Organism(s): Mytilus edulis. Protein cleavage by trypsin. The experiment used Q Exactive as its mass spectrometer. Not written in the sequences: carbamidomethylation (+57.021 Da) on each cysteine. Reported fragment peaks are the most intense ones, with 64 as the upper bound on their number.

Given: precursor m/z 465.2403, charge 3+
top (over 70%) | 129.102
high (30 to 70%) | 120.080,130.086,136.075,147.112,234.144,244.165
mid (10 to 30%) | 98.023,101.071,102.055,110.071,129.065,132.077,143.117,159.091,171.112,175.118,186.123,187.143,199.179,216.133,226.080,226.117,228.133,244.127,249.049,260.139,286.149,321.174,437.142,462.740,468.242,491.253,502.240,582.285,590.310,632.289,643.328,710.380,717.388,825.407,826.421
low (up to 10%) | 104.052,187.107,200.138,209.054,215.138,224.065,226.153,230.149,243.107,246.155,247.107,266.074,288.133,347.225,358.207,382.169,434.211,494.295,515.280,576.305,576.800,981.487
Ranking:
1) NQGLGVDKNFSSK 99%
Molecular formula: C59H96N18O21
Monoisotopic mass: 1392.6997 Da
Error: -0.5 ppm
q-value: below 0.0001
Order not shown by the fragments: N1-Q2, G3-L4
Ion assignments:
immonium Q: 101.07
immonium F: 120.08
y1-H2O: 129.10
y1-NH3: 130.09
y1: 147.11
y2-H2O: 216.13
b2-NH3: 226.08
internal GLG: 228.13
y2: 234.14
b2: 243.11
y3: 321.17
y8(2+): 462.74
y4: 468.24
y9(2+): 491.25
y11(2+): 576.31
y5: 582.29
y6: 710.38
y7: 825.41
y9: 981.49